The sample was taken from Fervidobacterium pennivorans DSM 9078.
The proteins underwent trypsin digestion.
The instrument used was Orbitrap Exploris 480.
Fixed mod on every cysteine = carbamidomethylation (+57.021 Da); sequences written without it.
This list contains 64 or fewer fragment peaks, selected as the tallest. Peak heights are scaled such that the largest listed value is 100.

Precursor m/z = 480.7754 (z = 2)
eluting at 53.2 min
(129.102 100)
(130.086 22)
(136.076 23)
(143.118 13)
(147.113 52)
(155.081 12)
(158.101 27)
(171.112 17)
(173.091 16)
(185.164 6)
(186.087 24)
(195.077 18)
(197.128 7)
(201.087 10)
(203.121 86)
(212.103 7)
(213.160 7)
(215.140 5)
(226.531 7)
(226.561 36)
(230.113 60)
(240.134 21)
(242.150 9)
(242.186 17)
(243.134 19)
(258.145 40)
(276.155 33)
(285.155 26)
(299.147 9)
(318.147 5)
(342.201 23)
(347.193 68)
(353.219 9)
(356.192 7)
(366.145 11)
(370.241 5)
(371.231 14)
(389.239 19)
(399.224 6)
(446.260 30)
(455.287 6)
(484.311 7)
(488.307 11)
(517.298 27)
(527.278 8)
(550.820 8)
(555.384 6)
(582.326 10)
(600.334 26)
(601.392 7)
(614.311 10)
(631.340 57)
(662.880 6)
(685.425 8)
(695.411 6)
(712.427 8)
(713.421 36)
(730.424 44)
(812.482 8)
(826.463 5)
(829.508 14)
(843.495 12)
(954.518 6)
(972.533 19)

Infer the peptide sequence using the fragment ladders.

Neutral mass 959.536 Da (precursor m/z 480.7754, 2+).

y series, read from the C-terminus, beginning at water plus a proton (19.018):
y1 147.113: +128.095 = K
y2 276.155: +129.042 = E
y3 389.239: +113.084 = L/I
y4 488.307: +99.068 = V
y5 601.392: +113.085 = L/I
y7 829.508: +228.116 = possibly D + L/I, or E + V
From the last y ion up to MH+: 131.04 = M

From these steps alone: M(228.116 Da)LVLEK. Read L as L or I.

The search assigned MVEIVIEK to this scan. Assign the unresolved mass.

- VE: calculated 228.111, observed 228.116
Its calculated mass is 959.536 Da, and the precursor gives 959.536.

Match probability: 99%
Labelled peaks:
| m/z | ion |
|---|---|
| 147.11 | y1 |
| 276.16 | y2 |
| 389.24 | y3 |
| 488.31 | y4 |
| 601.39 | y5 |
| 829.51 | y7 |
| 129.10 | y1-H2O |
| 130.09 | y1-NH3 |
| 258.15 | y2-H2O |
| 371.23 | y3-H2O |
| 712.43 | y6-H2O |
| 812.48 | y7-NH3 |
| 203.12 | a2 |
| 342.20 | internal VEI |
| 455.29 | internal EIVI |